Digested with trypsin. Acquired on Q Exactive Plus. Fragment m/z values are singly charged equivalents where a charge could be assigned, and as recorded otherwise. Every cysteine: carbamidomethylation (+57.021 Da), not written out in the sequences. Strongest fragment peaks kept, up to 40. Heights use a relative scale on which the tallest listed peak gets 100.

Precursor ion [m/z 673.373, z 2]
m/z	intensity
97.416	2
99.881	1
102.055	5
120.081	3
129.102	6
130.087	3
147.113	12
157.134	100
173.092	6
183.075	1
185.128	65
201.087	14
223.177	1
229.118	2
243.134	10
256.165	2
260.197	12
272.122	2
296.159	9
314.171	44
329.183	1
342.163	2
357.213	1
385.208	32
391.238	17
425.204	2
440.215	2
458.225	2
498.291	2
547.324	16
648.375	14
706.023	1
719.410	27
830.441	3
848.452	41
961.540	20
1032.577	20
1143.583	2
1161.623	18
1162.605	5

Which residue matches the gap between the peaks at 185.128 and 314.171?
The observed gap, 129.043, agrees with the residue mass of glutamate (E), 129.043.

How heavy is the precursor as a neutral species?
1344.731 Da, obtained as 2 × (m/z − 1.00728).

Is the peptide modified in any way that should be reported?
Nope.

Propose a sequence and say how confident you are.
{"AIEALEATGVMLK": "secure, 99%"}

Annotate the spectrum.
  102.055 Imm-E
  129.102 y1-H2O
  130.087 y1-NH3
  147.113 y1
  157.134 a2
  173.092 internal-AT
  183.075 internal-EA-H2O
  185.128 b2
  201.087 internal-EA
  243.134 internal-IE
  260.197 y2
  296.159 b3-H2O
  314.171 b3
  329.183 internal-ATGV
  357.213 a4
  385.208 b4
  391.238 y3
  498.291 b5
  547.324 y5
  648.375 y6
  719.410 y7
  830.441 y8-H2O
  848.452 y8
  961.540 y9
  1032.577 y10
  1161.623 y11

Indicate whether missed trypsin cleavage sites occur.
No missed sites.

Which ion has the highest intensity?
Identity of m/z 157.134: a2 - the first 2 residues (AI), charge 1+, minus CO.